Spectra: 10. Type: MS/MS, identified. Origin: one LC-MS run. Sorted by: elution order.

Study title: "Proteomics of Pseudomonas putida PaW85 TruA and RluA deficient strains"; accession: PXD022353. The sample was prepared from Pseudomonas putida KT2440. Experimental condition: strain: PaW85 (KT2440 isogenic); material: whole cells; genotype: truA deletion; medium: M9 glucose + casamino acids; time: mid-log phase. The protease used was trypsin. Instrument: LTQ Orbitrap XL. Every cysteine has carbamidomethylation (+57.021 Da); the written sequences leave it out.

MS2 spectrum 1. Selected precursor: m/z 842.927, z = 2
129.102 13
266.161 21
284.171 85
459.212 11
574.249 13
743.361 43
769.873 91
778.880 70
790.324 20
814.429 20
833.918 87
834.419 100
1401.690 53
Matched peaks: 834.419 (p-17^2), 769.873 (b(15)^2), 833.918 (p-18^2), 284.171 (y(2)), 778.880 (y(15)^2), 1401.690 (b(14)), 743.361 (y(14)^2), 266.161 (y(2)-18), 790.324 (b(8)), 129.102 (y(1)-18), 574.249 (b(6)), 459.212 (b(5))
Candidate: KAGSDDTDKVAEAIHK - 0.90

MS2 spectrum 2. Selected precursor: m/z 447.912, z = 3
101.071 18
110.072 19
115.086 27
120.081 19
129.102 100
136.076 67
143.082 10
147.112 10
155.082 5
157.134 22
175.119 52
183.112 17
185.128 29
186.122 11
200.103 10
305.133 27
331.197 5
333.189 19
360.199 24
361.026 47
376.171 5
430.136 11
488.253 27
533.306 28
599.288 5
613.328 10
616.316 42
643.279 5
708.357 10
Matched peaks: 175.119 (y(1)), 616.316 (y(6)), 185.128 (b(2)), 488.253 (y(5)), 360.199 (y(4)), 157.134 (a(2)), 101.071 (immonium Q), 613.328 (b(7)), 599.288 (y(6)-17)
Candidate: LAASAQALQQGGAR - 0.90

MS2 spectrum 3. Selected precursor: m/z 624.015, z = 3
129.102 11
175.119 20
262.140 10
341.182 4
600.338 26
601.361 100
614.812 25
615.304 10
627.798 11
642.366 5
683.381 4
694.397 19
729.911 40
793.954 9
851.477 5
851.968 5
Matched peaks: 601.361 (y(10)^2), 729.911 (y(13)^2), 600.338 (y(16)^3), 175.119 (y(1)), 694.397 (y(12)^2), 793.954 (y(14)^2), 642.366 (y(5)), 851.477 (y(15)^2), 341.182 (int(PDK))
Candidate: APDKAADPIIVHPDVRR - 0.90

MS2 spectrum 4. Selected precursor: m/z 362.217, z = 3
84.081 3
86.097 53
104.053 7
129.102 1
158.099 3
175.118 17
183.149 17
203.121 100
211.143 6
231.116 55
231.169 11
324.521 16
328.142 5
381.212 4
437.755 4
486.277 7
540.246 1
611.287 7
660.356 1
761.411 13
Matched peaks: 86.097 (immonium L/I), 183.149 (a(2)), 324.521 (y(8)^3), 761.411 (y(6)), 486.277 (y(8)^2), 211.143 (b(2)), 437.755 (y(7)^2), 381.212 (y(6)^2), 84.081 (immonium K-17), 129.102 (y(1)-18), 660.356 (y(5))
Candidate: LPLTDELRK - 0.99

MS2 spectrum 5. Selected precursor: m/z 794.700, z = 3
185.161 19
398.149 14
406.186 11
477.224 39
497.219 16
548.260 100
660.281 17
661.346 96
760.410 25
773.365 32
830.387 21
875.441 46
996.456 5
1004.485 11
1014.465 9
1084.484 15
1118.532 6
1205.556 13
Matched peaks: 548.260 (y(5)), 661.346 (y(6)), 875.441 (y(8)), 477.224 (y(4)), 773.365 (b(6)), 760.410 (y(7)), 830.387 (b(7)), 660.281 (b(5)), 497.219 (b(4)), 398.149 (b(3)), 1205.556 (y(11)), 406.186 (y(3)), 1004.485 (y(9)), 1014.465 (b(9)), 1118.532 (y(10)), 996.456 (b(9)-18)
Candidate: MEHVYLGPSYSNEDVIAACAR - 0.99

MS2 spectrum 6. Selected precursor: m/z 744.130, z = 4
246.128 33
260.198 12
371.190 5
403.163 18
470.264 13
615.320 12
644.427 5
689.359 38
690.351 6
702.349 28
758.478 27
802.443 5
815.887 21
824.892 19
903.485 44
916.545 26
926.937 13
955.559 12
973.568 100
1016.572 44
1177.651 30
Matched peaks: 973.568 (y(10)), 1177.651 (y(12)), 758.478 (y(7)), 916.545 (y(9)), 815.887 (b(15)-18^2), 824.892 (b(15)^2), 926.937 (b(17)^2), 615.320 (b(11)^2), 260.198 (y(2)), 955.559 (y(10)-18), 644.427 (y(6))
Candidate: KTEENAKIDTVMSNSFGFGGTNATLVLK with an M+1 precursor - 0.90

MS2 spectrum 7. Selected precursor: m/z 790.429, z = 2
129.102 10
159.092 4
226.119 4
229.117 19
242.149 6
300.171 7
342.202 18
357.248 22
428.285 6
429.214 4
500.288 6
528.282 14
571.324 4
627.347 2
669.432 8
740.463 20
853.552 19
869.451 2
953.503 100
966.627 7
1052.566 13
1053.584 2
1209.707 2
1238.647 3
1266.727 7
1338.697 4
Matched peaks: 953.503 (y(9)), 229.117 (b(2)), 342.202 (b(3)), 528.282 (b(4)), 1052.566 (y(10)), 300.171 (int(LW)), 500.288 (y(4)), 159.092 (immonium W), 571.324 (y(5)), 429.214 (int(ELW)), 1238.647 (y(11)), 627.347 (b(5))
Candidate: VELWVPVADAEPVR - 0.90
Apparently also in the isolation window: GVSAGDQLIAGALAPIK/2 at m/z 790.96, with 357.248 (y(3)), 428.285 (y(4)), 669.432 (y(7)), 740.463 (y(8)), 853.552 (y(9)), 966.627 (y(10))

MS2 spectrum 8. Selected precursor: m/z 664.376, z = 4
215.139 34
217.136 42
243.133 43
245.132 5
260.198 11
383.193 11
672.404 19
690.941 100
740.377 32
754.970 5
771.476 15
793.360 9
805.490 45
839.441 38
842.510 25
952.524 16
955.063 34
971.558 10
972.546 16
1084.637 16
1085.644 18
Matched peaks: 690.941 (y(12)^2), 805.490 (y(14)^2), 243.133 (int(EI)), 217.136 (a(2)), 955.063 (y(17)^2), 215.139 (int(IT)), 260.198 (y(2)), 383.193 (int(PVGE)), 245.132 (b(2)), 754.970 (y(13)^2)
Candidate: MLSSMPVGEITQPIRIPNGFIILK - 0.90

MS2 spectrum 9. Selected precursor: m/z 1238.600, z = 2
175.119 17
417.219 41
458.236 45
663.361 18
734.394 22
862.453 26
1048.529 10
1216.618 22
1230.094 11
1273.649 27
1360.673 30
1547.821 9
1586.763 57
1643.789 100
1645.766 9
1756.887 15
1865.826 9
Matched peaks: 1643.789 (y(16)), 1586.763 (y(15)), 417.219 (y(4)), 1360.673 (y(13)), 1273.649 (y(12)), 862.453 (y(8)), 1216.618 (y(11)), 734.394 (y(7)), 663.361 (y(6)), 175.119 (y(1)), 1756.887 (y(17)), 1230.094 (p-17^2), 1048.529 (y(9))
Candidate: QTFLDDLGPESGPAWQAFVGNAR - 0.99

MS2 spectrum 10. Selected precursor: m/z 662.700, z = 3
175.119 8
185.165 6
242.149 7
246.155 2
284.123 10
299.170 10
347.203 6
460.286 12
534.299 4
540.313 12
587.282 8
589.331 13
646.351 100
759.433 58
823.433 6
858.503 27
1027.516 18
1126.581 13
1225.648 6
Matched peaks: 646.351 (y(6)), 759.433 (y(7)), 858.503 (y(8)), 589.331 (y(5)), 460.286 (y(4)), 284.123 (int(PGE)), 175.119 (y(1)), 347.203 (y(3)), 246.155 (y(2))
Candidate: LEALVPGEYGVVIGELTAR - 0.90